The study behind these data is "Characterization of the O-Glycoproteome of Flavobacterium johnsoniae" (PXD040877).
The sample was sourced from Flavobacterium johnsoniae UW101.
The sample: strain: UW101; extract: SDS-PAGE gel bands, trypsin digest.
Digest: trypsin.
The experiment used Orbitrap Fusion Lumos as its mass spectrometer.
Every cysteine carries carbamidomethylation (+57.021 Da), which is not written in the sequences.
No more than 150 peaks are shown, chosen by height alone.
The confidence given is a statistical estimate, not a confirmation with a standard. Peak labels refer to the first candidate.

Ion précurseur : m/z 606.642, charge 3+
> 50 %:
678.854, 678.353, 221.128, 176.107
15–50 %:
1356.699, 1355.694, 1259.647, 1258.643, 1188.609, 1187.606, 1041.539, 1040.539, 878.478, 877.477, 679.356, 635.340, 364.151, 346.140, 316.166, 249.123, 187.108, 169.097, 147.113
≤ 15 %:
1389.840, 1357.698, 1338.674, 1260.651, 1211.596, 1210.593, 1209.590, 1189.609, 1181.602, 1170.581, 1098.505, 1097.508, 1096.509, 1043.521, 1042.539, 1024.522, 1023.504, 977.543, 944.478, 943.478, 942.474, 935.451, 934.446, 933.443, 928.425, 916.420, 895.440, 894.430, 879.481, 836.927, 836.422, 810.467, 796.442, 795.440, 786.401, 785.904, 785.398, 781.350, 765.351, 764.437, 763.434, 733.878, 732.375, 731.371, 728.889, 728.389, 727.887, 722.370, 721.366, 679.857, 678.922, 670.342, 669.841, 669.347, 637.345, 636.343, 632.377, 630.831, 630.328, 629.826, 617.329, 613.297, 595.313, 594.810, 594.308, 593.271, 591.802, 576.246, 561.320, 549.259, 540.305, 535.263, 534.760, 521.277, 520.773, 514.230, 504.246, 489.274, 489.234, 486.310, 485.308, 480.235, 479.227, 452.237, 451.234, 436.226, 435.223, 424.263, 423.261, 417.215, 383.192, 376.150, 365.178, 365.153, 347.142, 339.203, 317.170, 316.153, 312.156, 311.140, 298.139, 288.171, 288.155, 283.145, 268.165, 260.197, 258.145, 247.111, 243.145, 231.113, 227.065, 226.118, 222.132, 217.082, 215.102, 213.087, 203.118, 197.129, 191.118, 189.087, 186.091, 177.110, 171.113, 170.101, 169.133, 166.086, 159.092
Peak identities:
- y1 +K, 147.113
- y2 +I, 260.197
- y3 +Y, 423.261
- y5 +PD, 635.340
- y6 +K, 763.434
- y7 +N, 877.477
- y8 +Y, 1040.539
- y8^2, 520.773
- y9 +F, 1187.606
- y9^2, 594.308
- y10 +A, 1258.643
- y10^2, 629.826
- y11 +P, 1355.694
- y11^2, 678.353
- y12^2 +V, 727.887
- y13^2 +D, 785.398
- b2 +FT, 249.123
- b3 +D, 364.151
- y5-H2O, 617.329
- y9-NH3, 1170.581
- y11-NH3, 1338.674
- y11-H2O^2, 669.347
- y11-NH3^2, 669.841
- b2-H2O, 231.113
- b3-H2O, 346.140
- b6-H2O, 613.297
- a2, 221.128
- internal PA, 169.097
- internal VP-CO, 169.133
- internal DV-CO, 187.108
- internal TD-CO, 189.087
- internal VP, 197.129
- internal PD, 213.087
- internal DV, 215.102
- internal TD, 217.082
- internal NK, 243.145
- internal VPA, 268.165
- internal FY-CO, 283.145
- internal FY, 311.140
- internal DVP, 312.156
- internal PAF, 316.166
- internal PDY, 376.150
- internal DVPA, 383.192
- internal PAFY, 479.227
- internal PDYI, 489.234
- internal KPDY, 504.246
- internal PAFYN, 593.271
- internal PAFYNK, 721.366
- internal PA+i, 170.101
- a2+i, 222.132
- internal PAF+i, 317.170
- b3-H2O+i, 347.142
- b3+i, 365.153
- y3+i, 424.263
- internal PAFY+i, 480.235
- y8^2+i, 521.277
- y9^2+i, 594.810
- y9^2+2i, 595.313
- y10^2+i, 630.328
- y10^2+2i, 630.831
- y5+i, 636.343
- y5+2i, 637.345
- y11-NH3^2+i, 670.342
- y11^2+i, 678.854
- y11^2+2i, 679.356
- y11^2+3i, 679.857
- internal PAFYNK+i, 722.370
- y12^2+i, 728.389
- y12^2+2i, 728.889
- y6+i, 764.437
- y13^2+i, 785.904
- y13^2+2i, 786.401
- y7+i, 878.478
- y7+2i, 879.481
- y9+i, 1188.609
- y9+2i, 1189.609
- y10+i, 1259.647
- y10+2i, 1260.651
- y11+i, 1356.699
- y11+2i, 1357.698
Ranking:
1. FTDVPAFYNKPDYIK (confidence 0.99)
Calculated monoisotopic mass: 1816.9036 Da
Intensity explained: 74%
Protein's organism: Flavobacterium johnsoniae
Measured neutral mass: 1816.904 Da
Residues the ladder does not order: F1-T2, P11-D12
Another precursor seems to contribute: AVVM[Oxidation]YFPIQK [z=2] - b2 171.113, b4 417.215, y4 485.308, y5 632.377, y6 795.440, y7 942.474, y8 1041.539